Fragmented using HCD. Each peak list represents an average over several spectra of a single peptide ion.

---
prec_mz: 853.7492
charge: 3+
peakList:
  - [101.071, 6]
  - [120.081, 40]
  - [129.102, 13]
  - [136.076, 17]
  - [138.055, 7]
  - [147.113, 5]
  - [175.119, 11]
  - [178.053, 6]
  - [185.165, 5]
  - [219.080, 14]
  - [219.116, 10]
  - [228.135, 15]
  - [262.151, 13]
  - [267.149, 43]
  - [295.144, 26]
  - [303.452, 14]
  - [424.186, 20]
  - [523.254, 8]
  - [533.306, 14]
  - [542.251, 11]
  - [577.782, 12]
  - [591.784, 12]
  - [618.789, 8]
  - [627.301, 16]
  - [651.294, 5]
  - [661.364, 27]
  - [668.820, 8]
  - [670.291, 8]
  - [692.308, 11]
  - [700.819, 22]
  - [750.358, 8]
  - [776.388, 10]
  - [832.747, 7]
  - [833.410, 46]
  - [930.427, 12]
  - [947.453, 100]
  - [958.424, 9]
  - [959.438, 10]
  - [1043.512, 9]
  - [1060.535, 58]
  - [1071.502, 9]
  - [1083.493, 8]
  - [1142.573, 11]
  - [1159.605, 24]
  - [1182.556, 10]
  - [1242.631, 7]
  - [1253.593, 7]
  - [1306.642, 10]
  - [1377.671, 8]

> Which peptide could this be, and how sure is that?
FFEVM[Oxidation]KGNNVAM[Oxidation]VINGDQGTISR, probability 99%

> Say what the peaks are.
- 175.12: y1
- 262.15: y2
- 533.31: y5
- 661.36: y6
- 776.39: y7
- 833.41: y8
- 947.45: y9
- 1060.54: y10
- 1159.61: y11
- 1306.64: y12
- 1377.67: y13
- 295.14: b2
- 424.19: b3
- 523.25: b4
- 670.29: b5
- 1083.49: b9
- 542.25: b9^2
- 1182.56: b10
- 591.78: b10^2
- 1253.59: b11
- 627.30: b11^2
- 700.82: b12^2
- 750.36: b13^2
- 930.43: y9-NH3
- 1043.51: y10-NH3
- 1142.57: y11-NH3
- 1242.63: y12-CH4SO
- 618.79: b11-NH3^2
- 692.31: b12-NH3^2
- 219.08: AM[Oxidation] internal
- 228.14: IN internal
- 101.07: immonium Q
- 120.08: immonium F

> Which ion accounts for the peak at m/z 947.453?
The annotation at m/z 947.453 is y9, which stands for the last 9 residues (NGDQGTISR), charge 1+.

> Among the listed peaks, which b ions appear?
b2, b3, b4, b5, b9, b10, b11, b12 and b13.

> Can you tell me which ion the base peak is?
Ion: y9. m/z: 947.453. Corresponds to the last 9 residues (NGDQGTISR), charge 1+.